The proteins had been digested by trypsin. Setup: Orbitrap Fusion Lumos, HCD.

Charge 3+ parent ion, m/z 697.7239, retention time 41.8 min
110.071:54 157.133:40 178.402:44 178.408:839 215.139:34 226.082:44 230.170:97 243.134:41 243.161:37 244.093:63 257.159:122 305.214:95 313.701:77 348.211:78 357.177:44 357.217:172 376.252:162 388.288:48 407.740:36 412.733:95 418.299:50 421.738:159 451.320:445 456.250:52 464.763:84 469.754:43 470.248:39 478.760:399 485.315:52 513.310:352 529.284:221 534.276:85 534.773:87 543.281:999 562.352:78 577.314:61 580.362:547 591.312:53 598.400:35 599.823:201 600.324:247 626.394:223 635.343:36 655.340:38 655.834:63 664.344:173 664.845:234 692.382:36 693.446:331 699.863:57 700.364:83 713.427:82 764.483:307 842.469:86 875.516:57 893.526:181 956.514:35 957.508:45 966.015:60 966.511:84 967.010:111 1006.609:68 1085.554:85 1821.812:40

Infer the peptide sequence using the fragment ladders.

Precursor record: m/z 697.7239 | charge 3+ | neutral mass 2090.150 Da.

y ladder (C-terminus first), start = water + proton (19.018):
y1 451.320: +432.302 = K(+304.21)
y2 580.362: +129.042 = E
y3 693.446: +113.084 = L/I
y4 764.483: +71.037 = A
y5 893.526: +129.043 = E
y6 1006.609: +113.083 = L/I
The whole peptide (MH+) lies 1084.55 above the last y ion, matching a gap of unknown composition

The b ladder begins at 1.007 (a proton) and is read from the N-terminus:
b1 376.252: +375.245 = A with the terminal +304.21
b2 513.310: +137.058 = H
b3 626.394: +113.084 = L/I
b4 713.427: +87.033 = S
b5 842.469: +129.042 = E
b6 956.514: +114.045 = N
b7 1085.554: +129.040 = E

The matching sequence is [+304.2071]-AHLSENELEALEK[+304.2071], which has a calculated mass of 2090.150 Da. These steps cannot tell L from I.

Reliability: 99%
Peak assignments: y1 (451.32), y2 (580.36), y3 (693.45), y4 (764.48), y5 (893.53), y6 (1006.61), b1 (376.25), b2 (513.31), b2++ (257.16), b3 (626.39), b3++ (313.70), b4 (713.43), b4++ (357.22), b5 (842.47), b5++ (421.74), b6 (956.51), b6++ (478.76), b7 (1085.55), b7++ (543.28), b8++ (599.82), b9++ (664.34), b10++ (699.86), y2-H2O (562.35), y5-H2O (875.52), b4-H2O++ (348.21), b5-H2O++ (412.73), b6-H2O++ (469.75), b6-NH3++ (470.25), b7-H2O++ (534.28), b7-NH3++ (534.77), b8-NH3++ (591.31), b9-H2O++ (655.34), b9-NH3++ (655.83), a2 (485.32), a3 (598.40), EL-CO internal (215.14), EN-H2O internal (226.08), EL internal (243.13), EN internal (244.09), NEL internal (357.18), immonium H (110.07), intact tag (305.21), b8++ 13C (600.32), b9++ 13C (664.85), b10++ 13C (700.36)